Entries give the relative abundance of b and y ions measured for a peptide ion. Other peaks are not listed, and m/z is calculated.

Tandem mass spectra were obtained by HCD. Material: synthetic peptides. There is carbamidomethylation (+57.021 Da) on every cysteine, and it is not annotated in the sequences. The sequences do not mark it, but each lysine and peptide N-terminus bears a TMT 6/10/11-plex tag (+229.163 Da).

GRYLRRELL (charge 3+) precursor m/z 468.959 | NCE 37
```text
132.102 81 y1
222.150 100 b2(2+)
245.186 19 y2
287.192 14 b1
360.224 10 b4(2+)
374.229 19 y3
400.261 19 y6(2+)
438.274 38 b5(2+)
443.293 10 b2
481.793 14 y7(2+)
516.325 19 b6(2+)
530.330 57 y4
580.846 14 b7(2+)
606.356 38 b3
962.578 10 y7
```

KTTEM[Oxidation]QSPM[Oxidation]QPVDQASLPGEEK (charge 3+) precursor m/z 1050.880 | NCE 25
```text
376.276 5 y1
394.721 5 y5(2+)
505.318 5 y2
640.850 10 b7(2+)
749.901 15 y12(2+)
762.894 5 b9(2+)
788.435 100 y5
813.930 5 y13(2+)
826.923 40 b10(2+)
901.519 10 y6
924.984 15 b12(2+)
935.975 20 y15(2+)
982.497 20 b13(2+)
988.551 25 y7
1046.526 15 b14(2+)
1059.588 10 y8
1082.045 15 b15(2+)
1125.561 10 b16(2+)
1182.103 25 b17(2+)
1187.647 10 y9
1280.692 15 b7
1302.674 10 y10
1498.795 15 y12
```

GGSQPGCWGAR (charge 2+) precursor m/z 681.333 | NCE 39
```text
175.119 79 y1
246.156 4 y2
287.192 15 b1
303.178 11 y3
344.213 7 b2
431.245 28 b3
489.257 11 y4
559.304 100 b4
706.309 7 y6
713.378 23 b6
803.362 48 y7
873.409 28 b7
931.420 6 y8
1018.452 5 y9
1059.488 6 b8
1075.474 8 y10
1116.509 10 b9
1187.547 13 b10
```

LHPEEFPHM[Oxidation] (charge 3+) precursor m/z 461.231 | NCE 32
```text
166.053 18 y1
240.660 7 b2(2+)
289.187 2 b3(2+)
303.112 10 y2
343.254 59 b1
353.708 13 b4(2+)
400.165 25 y3
418.229 44 b5(2+)
451.689 19 y7(2+)
480.313 100 b2
491.763 36 b6(2+)
540.290 12 b7(2+)
547.233 4 y4
608.819 2 b8(2+)
676.276 8 y5
706.409 2 b4
805.319 11 y6
835.451 9 b5
902.371 3 y7
982.520 13 b6
```

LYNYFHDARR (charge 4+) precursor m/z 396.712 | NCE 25
```text
175.119 15 y1
201.632 100 y3(2+)
218.786 3 y5(3+)
259.146 5 y4(2+)
267.809 3 y6(3+)
322.163 6 y7(3+)
327.675 63 y5(2+)
343.254 49 b1
401.209 74 y6(2+)
402.257 5 y3
482.741 41 y7(2+)
506.318 44 b2
517.284 5 y4
534.279 2 b6(2+)
539.763 16 y8(2+)
591.793 18 b7(2+)
620.361 46 b3
627.311 1 b8(2+)
783.424 12 b4
930.492 5 b5
```

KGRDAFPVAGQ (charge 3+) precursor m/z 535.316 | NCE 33
```text
147.076 79 y1
204.098 73 y2
275.135 21 y3
294.218 1 b1(2+)
400.779 3 b3(2+)
458.292 31 b4(2+)
471.256 10 y5
493.811 9 b5(2+)
567.345 51 b6(2+)
615.872 47 b7(2+)
665.406 100 b8(2+)
689.362 1 y7
700.924 68 b9(2+)
729.435 51 b10(2+)
1133.683 2 b6
```

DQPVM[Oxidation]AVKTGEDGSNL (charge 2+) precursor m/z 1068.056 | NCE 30
```text
345.197 66 b1
473.256 63 b2
570.308 5 b3
669.377 20 b4
672.391 19 b8(2+)
691.289 2 y7
722.915 10 b9(2+)
751.426 4 b10(2+)
792.337 3 y8
815.947 17 b11(2+)
816.412 13 b5
831.932 4 y14(2+)
873.461 100 b12(2+)
887.449 7 b6
901.972 6 b13(2+)
945.488 12 b14(2+)
986.518 13 b7
1002.509 24 b15(2+)
1149.595 20 y9
1248.663 7 y10
1319.700 10 y11
1343.776 4 b8
1466.736 4 y12
1662.857 8 y14
```

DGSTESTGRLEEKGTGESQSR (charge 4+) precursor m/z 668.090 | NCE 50
```text
175.119 100 y1
262.151 29 y2
345.197 71 b1
390.210 13 y3
402.219 41 b2
477.242 60 y4
489.251 56 b3
560.775 6 b9(2+)
589.820 8 y9(2+)
590.298 48 b4
606.284 5 y5
654.341 5 y10(2+)
663.306 18 y6
681.839 4 b11(2+)
718.863 5 y11(2+)
719.341 40 b5
746.360 8 b12(2+)
764.353 8 y7
775.405 4 y12(2+)
806.373 13 b6
821.375 28 y8
832.414 4 b20(3+)
907.421 5 b7
964.442 4 b8
```

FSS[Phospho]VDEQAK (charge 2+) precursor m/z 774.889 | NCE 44
```text
376.276 86 y1
377.239 100 b1
447.313 53 y2
464.271 39 b2
575.371 23 y3
704.414 30 y4
819.441 10 y5
```

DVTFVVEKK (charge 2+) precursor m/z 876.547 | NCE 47
```text
345.197 100 b1
376.276 17 y1
444.266 28 b2
545.313 35 b3
604.394 2 y6(2+)
692.382 25 b4
704.452 1 y8(2+)
733.534 6 y2
791.450 11 b5
862.576 4 y3
890.518 4 b6
961.645 3 y4
```

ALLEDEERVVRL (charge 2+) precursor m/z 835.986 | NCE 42
```text
288.203 7 y2
301.207 100 b1
386.245 1 y6(2+)
387.271 5 y3
414.291 65 b2
450.767 5 y7(2+)
486.340 10 y4
508.280 2 y8(2+)
527.375 33 b3
572.801 2 y9(2+)
593.319 11 b8(2+)
629.344 4 y10(2+)
642.441 8 y5
642.854 3 b9(2+)
656.418 23 b4
685.886 1 y11(2+)
692.388 5 b10(2+)
770.438 19 b11(2+)
771.445 69 b5
900.488 20 b6
1029.530 8 b7
1144.596 4 y9
1185.631 2 b8
1257.680 2 y10
1370.764 1 y11
```

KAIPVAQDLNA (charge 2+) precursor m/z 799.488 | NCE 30
```text
204.098 5 y2
317.182 1 y3
484.339 12 b5(2+)
519.857 11 b6(2+)
560.267 1 y5
583.887 12 b7(2+)
587.428 3 b1
641.400 100 b8(2+)
658.465 7 b2
697.942 27 b9(2+)
754.964 18 b10(2+)
771.549 23 b3
827.426 5 y8
967.670 6 b5
1038.708 5 b6
1166.766 2 b7
1281.793 3 b8
1394.877 1 b9
```

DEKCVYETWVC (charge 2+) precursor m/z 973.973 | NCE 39
```text
179.048 69 y1
278.117 23 y2
345.197 48 b1
474.240 17 b2
545.802 63 b5(2+)
627.334 60 b6(2+)
691.855 100 b7(2+)
742.379 37 b8(2+)
831.498 10 b3
835.418 7 b9(2+)
991.528 10 b4
1090.597 10 b5
1253.660 7 b6
1382.703 6 b7
```